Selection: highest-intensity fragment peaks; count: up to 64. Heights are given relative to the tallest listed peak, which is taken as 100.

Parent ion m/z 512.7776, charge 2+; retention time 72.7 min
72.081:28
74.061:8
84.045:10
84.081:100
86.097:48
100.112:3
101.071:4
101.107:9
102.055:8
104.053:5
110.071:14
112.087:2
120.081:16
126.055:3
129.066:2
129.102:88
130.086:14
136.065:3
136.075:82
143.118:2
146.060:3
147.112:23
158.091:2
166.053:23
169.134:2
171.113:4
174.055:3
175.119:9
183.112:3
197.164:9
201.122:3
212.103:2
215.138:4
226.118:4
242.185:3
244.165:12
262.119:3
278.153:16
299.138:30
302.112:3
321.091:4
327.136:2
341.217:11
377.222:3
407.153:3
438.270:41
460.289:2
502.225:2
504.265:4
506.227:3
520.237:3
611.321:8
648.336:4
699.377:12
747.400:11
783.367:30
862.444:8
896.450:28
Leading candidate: KLGDSFVMK (99%)
Mods: none | Chemical formula: C46H77N11O13S | Calculated monoisotopic mass: 1023.5423 Da | Mass error: -1.6 ppm | Share of listed intensity explained: 56% | Bond coverage: 6 of 8 | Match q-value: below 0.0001 | Protein's organism: Saccharomyces cerevisiae | Neutral mass: 1023.541 Da | Stretches of unproven order: G3-D4, S5-F6
Annotated peaks:
72.081:28 = imm V
74.061:8 = unknown
84.045:10 = unknown
84.081:100 = imm K-NH3
86.097:48 = imm L/I
100.112:3 = unknown
101.071:4 = unknown
101.107:9 = a1
102.055:8 = unknown
104.053:5 = imm M
110.071:14 = unknown
112.087:2 = unknown
120.081:16 = imm F
126.055:3 = unknown
129.066:2 = unknown
129.102:88 = y1-H2O
130.086:14 = y1-NH3
136.065:3 = unknown
136.075:82 = unknown
143.118:2 = unknown
146.060:3 = unknown
147.112:23 = y1
158.091:2 = unknown
166.053:23 = unknown
169.134:2 = unknown
171.113:4 = unknown
174.055:3 = unknown
175.119:9 = unknown
183.112:3 = unknown
197.164:9 = unknown
201.122:3 = unknown
212.103:2 = unknown
215.138:4 = unknown
226.118:4 = unknown
242.185:3 = b2
244.165:12 = unknown
262.119:3 = unknown
278.153:16 = y2
299.138:30 = unknown
302.112:3 = unknown
321.091:4 = unknown
327.136:2 = unknown
341.217:11 = unknown
377.222:3 = y3
407.153:3 = internal GDSF
438.270:41 = unknown
460.289:2 = unknown
502.225:2 = unknown
504.265:4 = parent-NH3^2+
506.227:3 = unknown
520.237:3 = unknown
611.321:8 = y5
648.336:4 = b6
699.377:12 = unknown
747.400:11 = b7
783.367:30 = y7
862.444:8 = unknown
896.450:28 = y8

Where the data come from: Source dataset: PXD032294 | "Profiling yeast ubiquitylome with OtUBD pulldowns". The sample was obtained from Saccharomyces cerevisiae. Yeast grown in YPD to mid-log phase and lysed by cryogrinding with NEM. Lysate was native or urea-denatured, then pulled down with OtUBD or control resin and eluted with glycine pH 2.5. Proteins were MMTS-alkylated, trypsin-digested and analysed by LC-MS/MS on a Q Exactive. The sample: material: whole cell lysate, affinity pulldown eluate; medium: YPD; time: mid-exponential phase. Cleavage enzyme: trypsin. Data acquired on Q Exactive.